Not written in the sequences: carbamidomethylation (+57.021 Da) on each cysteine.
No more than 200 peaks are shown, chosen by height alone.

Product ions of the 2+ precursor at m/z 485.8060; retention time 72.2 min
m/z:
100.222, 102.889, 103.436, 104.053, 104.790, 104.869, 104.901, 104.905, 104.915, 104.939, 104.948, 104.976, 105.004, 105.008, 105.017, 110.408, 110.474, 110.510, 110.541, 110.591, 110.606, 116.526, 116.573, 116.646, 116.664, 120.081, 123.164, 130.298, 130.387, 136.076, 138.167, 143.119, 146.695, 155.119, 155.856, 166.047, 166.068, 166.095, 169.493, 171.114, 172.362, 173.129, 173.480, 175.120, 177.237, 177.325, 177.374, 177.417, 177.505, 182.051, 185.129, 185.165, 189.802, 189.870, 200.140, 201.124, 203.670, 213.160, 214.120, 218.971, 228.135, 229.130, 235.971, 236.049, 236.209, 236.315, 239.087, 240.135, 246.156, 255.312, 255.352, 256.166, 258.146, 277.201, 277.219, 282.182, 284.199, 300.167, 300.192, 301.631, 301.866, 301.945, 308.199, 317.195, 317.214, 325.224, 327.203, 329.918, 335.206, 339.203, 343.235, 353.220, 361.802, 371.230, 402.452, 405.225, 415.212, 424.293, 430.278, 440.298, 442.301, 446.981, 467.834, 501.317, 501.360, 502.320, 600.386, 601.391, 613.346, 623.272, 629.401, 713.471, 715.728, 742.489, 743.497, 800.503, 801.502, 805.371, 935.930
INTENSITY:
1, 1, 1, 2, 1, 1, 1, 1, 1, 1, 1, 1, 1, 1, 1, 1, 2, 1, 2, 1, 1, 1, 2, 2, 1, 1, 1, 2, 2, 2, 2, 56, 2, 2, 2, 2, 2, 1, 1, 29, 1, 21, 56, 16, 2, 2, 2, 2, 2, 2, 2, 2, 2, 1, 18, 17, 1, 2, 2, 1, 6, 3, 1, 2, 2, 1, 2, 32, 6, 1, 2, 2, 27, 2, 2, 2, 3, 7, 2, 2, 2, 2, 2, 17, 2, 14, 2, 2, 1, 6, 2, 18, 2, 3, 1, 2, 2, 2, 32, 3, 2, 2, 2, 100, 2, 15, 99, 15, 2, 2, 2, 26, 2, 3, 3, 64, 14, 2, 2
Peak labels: y1 = 175.120, y2 = 246.156, y3 = 317.195, y4 = 430.278, y5 = 501.317, y6 = 600.386, y7 = 713.471, y8 = 800.503, b2 = 171.114, b3 = 258.146, b4 = 371.230, y2-17 = 229.130, y3-17 = 300.167, b3-18 = 240.135, b4-18 = 353.220, a2 = 143.119, a4 = 343.235, LS-28 internal = 173.129, AL internal = 185.129, LV-28 internal = 185.165, LS internal = 201.124, LV internal = 213.160, ALA internal = 256.166, SLV-18 internal = 282.182, LVA internal = 284.199, SLV internal = 300.192, ALAA internal = 327.203, y5 13C = 502.320, y6 13C = 601.391, y8 13C = 801.502
Proposed sequence: GLSLVALAAR
Confidence: 99%
Other possibilities: none found
Mods: none
Elemental formula: C43H79N13O12
Calculated mass: 969.5971 Da
Precursor mass error: +0.3 ppm
Share of listed intensity explained: 73%
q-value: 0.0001
Taxon: Nitratidesulfovibrio vulgaris
Residues the ladder does not order: G1-L2

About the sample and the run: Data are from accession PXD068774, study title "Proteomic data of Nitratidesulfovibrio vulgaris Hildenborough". The origin of the sample is Nitratidesulfovibrio vulgaris str. Hildenborough. The study examines how the sulfonamide antibiotic sulfamethoxazole (SMX) affects the physiology and proteome of the sulfate-reducing bacterium Nitratidesulfovibrio vulgaris Hildenborough, which transforms SMX anaerobically. Triplicate cultures grown on hydrogen plus acetate with sulfate, with or without 100 µM SMX, and SMX cultures grown with lactate and sulfate were harvested in stationary phase for label-free shotgun proteomics. Sample details: strain: Hildenborough DSM 644; material: whole cell pellet; treatment: no sulfamethoxazole; dose: 0 µM; medium: hydrogen, acetate, sulfate; time: day 31, late stationary phase; extract: tryptic digest of crude extract. Proteolysis was carried out with trypsin. Spectra were acquired by HCD fragmentation; the instrument was Orbitrap Fusion.